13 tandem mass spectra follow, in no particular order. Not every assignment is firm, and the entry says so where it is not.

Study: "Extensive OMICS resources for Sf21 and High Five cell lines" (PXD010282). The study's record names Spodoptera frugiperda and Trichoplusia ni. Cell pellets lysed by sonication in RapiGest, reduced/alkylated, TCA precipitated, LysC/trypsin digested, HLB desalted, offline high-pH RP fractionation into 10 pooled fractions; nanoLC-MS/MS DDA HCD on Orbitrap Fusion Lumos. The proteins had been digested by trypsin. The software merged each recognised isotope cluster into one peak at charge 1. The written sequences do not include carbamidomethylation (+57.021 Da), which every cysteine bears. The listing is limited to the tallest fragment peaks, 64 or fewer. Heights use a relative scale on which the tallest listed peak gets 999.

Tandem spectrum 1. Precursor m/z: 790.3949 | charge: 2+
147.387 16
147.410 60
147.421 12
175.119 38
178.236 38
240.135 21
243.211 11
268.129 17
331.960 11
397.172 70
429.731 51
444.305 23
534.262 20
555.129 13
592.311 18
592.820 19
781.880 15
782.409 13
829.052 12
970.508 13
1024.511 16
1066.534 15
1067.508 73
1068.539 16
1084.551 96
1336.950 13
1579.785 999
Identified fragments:
| m/z | ion |
|---|---|
| 175.119 | y1 |
| 444.305 | y3 |
| 429.731 | y7 2+ |
| 1084.551 | y9 |
| 592.311 | y10 2+ |
| 268.129 | b3 |
| 397.172 | b4 |
| 1066.534 | y9-H2O |
| 534.262 | y9-NH3 2+ |
| 240.135 | a3 |
| 781.880 | parent-NH3 2+ |
| 1579.785 | parent |
ID: [-17.0265]-QGVEVPEGQNDLRR, 0.90

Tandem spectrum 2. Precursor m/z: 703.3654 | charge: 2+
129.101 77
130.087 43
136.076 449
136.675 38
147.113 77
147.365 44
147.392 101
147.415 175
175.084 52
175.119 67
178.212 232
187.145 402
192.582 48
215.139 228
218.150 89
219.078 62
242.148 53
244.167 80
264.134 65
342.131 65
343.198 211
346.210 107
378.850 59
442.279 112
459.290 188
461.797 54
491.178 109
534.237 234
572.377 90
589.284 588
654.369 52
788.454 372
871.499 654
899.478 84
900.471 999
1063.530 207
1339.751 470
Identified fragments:
| m/z | ion |
|---|---|
| 147.113 | y1 |
| 589.284 | y5 |
| 900.471 | y8 |
| 1063.530 | y9 |
| 215.139 | b2 |
| 343.198 | b3 |
| 129.101 | y1-H2O |
| 130.087 | y1-NH3 |
| 187.145 | a2 |
| 342.131 | int. PED |
| 136.076 | immonium Y |
ID: TLQYPTLPEDTK, 0.90

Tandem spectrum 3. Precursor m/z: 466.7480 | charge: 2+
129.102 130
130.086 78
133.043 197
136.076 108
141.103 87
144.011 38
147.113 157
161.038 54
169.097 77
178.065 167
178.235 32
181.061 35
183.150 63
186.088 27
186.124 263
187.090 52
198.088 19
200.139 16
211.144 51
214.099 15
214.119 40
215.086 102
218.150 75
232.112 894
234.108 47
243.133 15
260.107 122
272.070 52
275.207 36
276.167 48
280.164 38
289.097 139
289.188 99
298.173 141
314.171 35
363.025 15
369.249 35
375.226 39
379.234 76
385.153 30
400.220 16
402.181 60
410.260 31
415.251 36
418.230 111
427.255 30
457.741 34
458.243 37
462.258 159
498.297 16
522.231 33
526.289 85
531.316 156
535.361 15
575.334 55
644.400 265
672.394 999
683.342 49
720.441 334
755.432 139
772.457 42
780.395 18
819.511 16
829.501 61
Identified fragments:
| m/z | ion |
|---|---|
| 147.113 | y1 |
| 218.150 | y2 |
| 289.188 | y3 |
| 418.230 | y4 |
| 531.316 | y5 |
| 644.400 | y6 |
| 772.457 | y7 |
| 289.097 | b2 |
| 402.181 | b3 |
| 129.102 | y1-H2O |
| 130.086 | y1-NH3 |
| 200.139 | y2-H2O |
| 400.220 | y4-H2O |
| 755.432 | y7-NH3 |
| 272.070 | b2-NH3 |
| 385.153 | b3-NH3 |
| 133.043 | a1 |
| 457.741 | parent-H2O 2+ |
| 314.171 | int. LEA |
| 427.255 | int. LLEA |
| 458.243 | parent-H2O 2+ M+1 |
ID: CQLLEAAK, 0.99

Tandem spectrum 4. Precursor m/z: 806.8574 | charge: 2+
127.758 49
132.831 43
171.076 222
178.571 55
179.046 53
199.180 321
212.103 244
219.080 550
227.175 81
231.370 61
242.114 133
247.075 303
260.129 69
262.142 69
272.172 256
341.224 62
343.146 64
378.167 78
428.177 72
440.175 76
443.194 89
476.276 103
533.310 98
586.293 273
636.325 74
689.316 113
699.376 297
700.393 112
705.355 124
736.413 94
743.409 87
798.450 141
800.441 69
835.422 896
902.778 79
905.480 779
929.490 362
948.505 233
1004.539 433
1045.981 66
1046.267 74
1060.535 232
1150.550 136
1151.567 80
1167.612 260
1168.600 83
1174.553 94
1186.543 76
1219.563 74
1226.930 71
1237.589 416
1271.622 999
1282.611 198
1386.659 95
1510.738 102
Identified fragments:
| m/z | ion |
|---|---|
| 262.142 | y2 |
| 476.276 | y4 |
| 835.422 | y7 |
| 948.505 | y8 |
| 1150.550 | y10 |
| 1237.589 | y11 |
| 247.075 | b2 |
| 1219.563 | y11-H2O |
| 219.080 | a2 |
| 689.316 | int. PDFTID |
ID: DMESSDLPDFTIDK, 0.99

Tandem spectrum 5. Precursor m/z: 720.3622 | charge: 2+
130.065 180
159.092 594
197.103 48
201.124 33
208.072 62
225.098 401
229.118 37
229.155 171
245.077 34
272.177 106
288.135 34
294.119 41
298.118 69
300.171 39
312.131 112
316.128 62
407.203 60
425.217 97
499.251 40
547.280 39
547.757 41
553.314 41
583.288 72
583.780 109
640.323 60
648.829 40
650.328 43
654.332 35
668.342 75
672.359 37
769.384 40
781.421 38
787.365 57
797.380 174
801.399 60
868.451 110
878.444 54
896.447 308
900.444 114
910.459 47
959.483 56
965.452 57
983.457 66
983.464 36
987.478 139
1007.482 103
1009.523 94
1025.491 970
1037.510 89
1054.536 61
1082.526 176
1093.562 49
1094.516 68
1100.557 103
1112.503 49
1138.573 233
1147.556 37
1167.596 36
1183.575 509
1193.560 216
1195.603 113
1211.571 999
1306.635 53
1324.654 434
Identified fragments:
| m/z | ion |
|---|---|
| 229.155 | y2 |
| 225.098 | b2 |
| 312.131 | b3 |
| 425.217 | b4 |
| 553.314 | b5 |
| 668.342 | b6 |
| 797.380 | b7 |
| 896.447 | b8 |
| 1025.491 | b9 |
| 1211.571 | b10 |
| 1324.654 | b11 |
| 499.251 | y8-H2O 2+ |
| 294.119 | b3-H2O |
| 407.203 | b4-H2O |
| 650.328 | b6-H2O |
| 878.444 | b8-H2O |
| 1007.482 | b9-H2O |
| 1193.560 | b10-H2O |
| 1306.635 | b11-H2O |
| 197.103 | a2 |
| 769.384 | a7 |
| 868.451 | a8 |
| 1183.575 | a10 |
| 201.124 | int. SL |
| 229.118 | int. EV |
| 245.077 | int. DE |
| 272.177 | int. WL-CO |
| 288.135 | int. EW-CO |
| 298.118 | int. EW-H2O |
| 300.171 | int. WL |
| 316.128 | int. EW |
| 159.092 | immonium W |
ID: SHSLKDEVEWLP, 0.99

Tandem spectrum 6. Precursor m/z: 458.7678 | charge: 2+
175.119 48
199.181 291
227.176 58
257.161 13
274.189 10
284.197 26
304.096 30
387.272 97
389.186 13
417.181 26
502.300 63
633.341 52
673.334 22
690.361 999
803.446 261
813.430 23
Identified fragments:
| m/z | ion |
|---|---|
| 175.119 | y1 |
| 274.189 | y2 |
| 387.272 | y3 |
| 502.300 | y4 |
| 633.341 | y5 |
| 690.361 | y6 |
| 803.446 | y7 |
| 227.176 | b2 |
| 284.197 | b3 |
| 257.161 | y2-NH3 |
| 673.334 | y6-NH3 |
| 199.181 | a2 |
| 304.096 | int. GMD |
| 417.181 | int. LGMD |
ID: LLGMDLVR, 0.99

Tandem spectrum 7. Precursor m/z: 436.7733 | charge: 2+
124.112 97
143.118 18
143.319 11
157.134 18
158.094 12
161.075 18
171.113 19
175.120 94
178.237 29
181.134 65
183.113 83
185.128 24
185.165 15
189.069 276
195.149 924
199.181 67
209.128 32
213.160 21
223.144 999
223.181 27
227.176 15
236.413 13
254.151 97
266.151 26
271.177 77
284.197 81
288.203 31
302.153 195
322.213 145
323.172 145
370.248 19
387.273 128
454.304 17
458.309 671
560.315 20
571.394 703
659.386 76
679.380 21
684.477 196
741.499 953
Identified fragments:
| m/z | ion |
|---|---|
| 175.120 | y1 |
| 288.203 | y2 |
| 387.273 | y3 |
| 458.309 | y4 |
| 571.394 | y5 |
| 684.477 | y6 |
| 741.499 | y7 |
| 189.069 | b2 |
| 302.153 | b3 |
| 158.094 | y1-NH3 |
| 271.177 | y2-NH3 |
| 370.248 | y3-NH3 |
| 161.075 | a2 |
| 143.118 | int. GL-CO |
| 157.134 | int. LA-CO |
| 171.113 | int. GL |
| 185.128 | int. LA |
| 185.165 | int. VI-CO |
| 199.181 | int. LL-CO |
| 213.160 | int. VI |
| 227.176 | int. LL |
| 284.197 | int. GLL |
ID: MGLLAVIR, 0.99

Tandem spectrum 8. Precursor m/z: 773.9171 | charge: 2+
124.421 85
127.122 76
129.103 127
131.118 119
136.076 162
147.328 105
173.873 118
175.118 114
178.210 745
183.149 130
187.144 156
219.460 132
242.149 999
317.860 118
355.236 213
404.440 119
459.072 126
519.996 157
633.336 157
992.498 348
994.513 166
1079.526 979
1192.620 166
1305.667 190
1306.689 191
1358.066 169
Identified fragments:
| m/z | ion |
|---|---|
| 633.336 | y5 |
| 992.498 | y8 |
| 1079.526 | y9 |
| 1192.620 | y10 |
| 1305.667 | y11 |
| 242.149 | b2 |
| 355.236 | b3 |
| 129.103 | y1-H2O |
ID: LQLLSPFDKWDGK, 0.90

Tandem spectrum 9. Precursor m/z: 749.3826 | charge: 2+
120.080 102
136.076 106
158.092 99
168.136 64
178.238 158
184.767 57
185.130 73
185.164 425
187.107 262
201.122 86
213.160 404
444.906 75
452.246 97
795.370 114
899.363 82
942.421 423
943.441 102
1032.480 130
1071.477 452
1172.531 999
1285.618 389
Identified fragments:
| m/z | ion |
|---|---|
| 795.370 | y6 |
| 942.421 | y7 |
| 1071.477 | y8 |
| 1172.531 | y9 |
| 1285.618 | y10 |
| 213.160 | b2 |
| 158.092 | y1-NH3 |
| 185.164 | a2 |
| 120.080 | immonium F |
ID: LVITEFNTEEFR, 0.90

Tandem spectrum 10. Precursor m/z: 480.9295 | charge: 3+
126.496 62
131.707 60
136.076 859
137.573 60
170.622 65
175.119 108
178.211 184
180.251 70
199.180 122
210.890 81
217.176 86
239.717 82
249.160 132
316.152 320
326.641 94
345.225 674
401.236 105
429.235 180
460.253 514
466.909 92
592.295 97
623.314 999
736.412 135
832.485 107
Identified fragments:
| m/z | ion |
|---|---|
| 175.119 | y1 |
| 345.225 | y3 |
| 460.253 | y4 |
| 623.314 | y5 |
| 429.235 | b4 |
| 199.180 | a2 |
| 316.152 | int. LSD |
| 136.076 | immonium Y |
ID: LLSDIYLYDGLR, 0.99

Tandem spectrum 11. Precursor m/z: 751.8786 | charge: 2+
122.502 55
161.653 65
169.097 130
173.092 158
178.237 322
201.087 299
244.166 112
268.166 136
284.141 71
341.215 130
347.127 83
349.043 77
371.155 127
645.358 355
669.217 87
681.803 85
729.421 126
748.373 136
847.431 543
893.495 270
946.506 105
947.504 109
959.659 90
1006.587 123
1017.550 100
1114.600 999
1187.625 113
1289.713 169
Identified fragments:
| m/z | ion |
|---|---|
| 748.373 | y6 |
| 847.431 | y7 |
| 946.506 | y8 |
| 1017.550 | y9 |
| 1114.600 | y10 |
| 201.087 | b2 |
| 371.155 | b4-H2O |
| 173.092 | a2 |
| 169.097 | int. PA |
| 268.166 | int. PAV |
| 947.504 | y8 M+1 |
ID: AESTPAVVEMNNIK, 0.90

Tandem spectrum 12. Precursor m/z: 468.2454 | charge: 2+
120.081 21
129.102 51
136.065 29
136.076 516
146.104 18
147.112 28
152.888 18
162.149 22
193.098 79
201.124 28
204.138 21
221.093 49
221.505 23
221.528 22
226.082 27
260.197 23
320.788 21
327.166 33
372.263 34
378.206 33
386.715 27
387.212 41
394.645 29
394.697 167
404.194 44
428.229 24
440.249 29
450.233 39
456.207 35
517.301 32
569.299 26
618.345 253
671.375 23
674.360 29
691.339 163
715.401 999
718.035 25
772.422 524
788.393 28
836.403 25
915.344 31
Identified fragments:
| m/z | ion |
|---|---|
| 147.112 | y1 |
| 260.197 | y2 |
| 517.301 | y4 |
| 618.345 | y5 |
| 715.401 | y6 |
| 772.422 | y7 |
| 386.715 | y7 2+ |
| 221.093 | b2 |
| 129.102 | y1-H2O |
| 378.206 | y7-NH3 2+ |
| 193.098 | a2 |
| 569.299 | int. PTEQL |
| 136.076 | immonium Y |
ID: YGPTEQLK, 0.99

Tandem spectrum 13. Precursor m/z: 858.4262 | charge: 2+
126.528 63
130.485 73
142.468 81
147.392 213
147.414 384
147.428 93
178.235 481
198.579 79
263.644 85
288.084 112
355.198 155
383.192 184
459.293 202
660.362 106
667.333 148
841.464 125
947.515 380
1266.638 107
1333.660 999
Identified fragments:
| m/z | ion |
|---|---|
| 841.464 | y6 |
| 1333.660 | y10 |
| 667.333 | y10 2+ |
| 383.192 | b4 |
| 355.198 | a4 |
ID: DGPITFEDFMKFLR, 0.60